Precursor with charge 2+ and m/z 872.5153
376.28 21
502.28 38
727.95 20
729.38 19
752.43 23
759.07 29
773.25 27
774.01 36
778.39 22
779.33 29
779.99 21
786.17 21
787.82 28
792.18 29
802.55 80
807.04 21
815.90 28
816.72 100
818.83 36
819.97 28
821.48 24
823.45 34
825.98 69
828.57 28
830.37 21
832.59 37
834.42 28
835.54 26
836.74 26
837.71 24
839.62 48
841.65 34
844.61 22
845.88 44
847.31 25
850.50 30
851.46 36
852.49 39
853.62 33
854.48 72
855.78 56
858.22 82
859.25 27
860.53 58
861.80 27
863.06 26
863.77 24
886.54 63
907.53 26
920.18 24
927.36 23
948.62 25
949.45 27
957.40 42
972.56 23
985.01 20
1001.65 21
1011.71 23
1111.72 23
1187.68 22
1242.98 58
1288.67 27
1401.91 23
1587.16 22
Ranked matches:
- [+229.1629]-LLTWDVK[+42.0106]DTLLR [99%]
PTMs: a TMT 6/10/11-plex tag on the N-terminus and acetylation on K7 | Calculated mass: 1743.0134 Da | Mass error: +1.5 ppm | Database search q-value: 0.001 | Source protein: Haloacid dehalogenase-like hydrolase domain-containing protein 3 (HDHD3, Q9BSH5) | Protein positions: 9-20 | Protein's organism: Homo sapiens | Observed mass: 1743.016 Da | Order taken from the database: K7-D8, T9-R12
Annotated peaks: 502.28 y(4); 886.54 y(7); 1001.65 y(8); 1187.68 y(9); 1288.67 y(10); 1401.91 y(11); 858.22 b(5); 957.40 b(6); 830.37 a(5); 863.77 prec-H2O++; 859.25 b(5) M+1

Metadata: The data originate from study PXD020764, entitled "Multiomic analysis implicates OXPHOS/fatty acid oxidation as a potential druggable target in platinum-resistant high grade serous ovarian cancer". Material from Homo sapiens was analysed. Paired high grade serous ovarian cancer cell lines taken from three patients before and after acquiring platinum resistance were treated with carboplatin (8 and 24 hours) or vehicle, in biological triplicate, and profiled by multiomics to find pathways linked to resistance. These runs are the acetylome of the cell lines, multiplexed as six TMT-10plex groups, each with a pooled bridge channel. The sample: material: cells; health: high grade serous ovarian cancer; extract: acetyl-lysine peptide enrichment (acetylome); multiplexed conditions: cell line pairs (platinum-sensitive and resistant), carboplatin 8 h, 24 h or vehicle, plus bridge channel. Digestion: trypsin. MS/MS on Orbitrap Fusion, fragmentation by CID. Expect fragment mass errors of up to 0.5 m/z.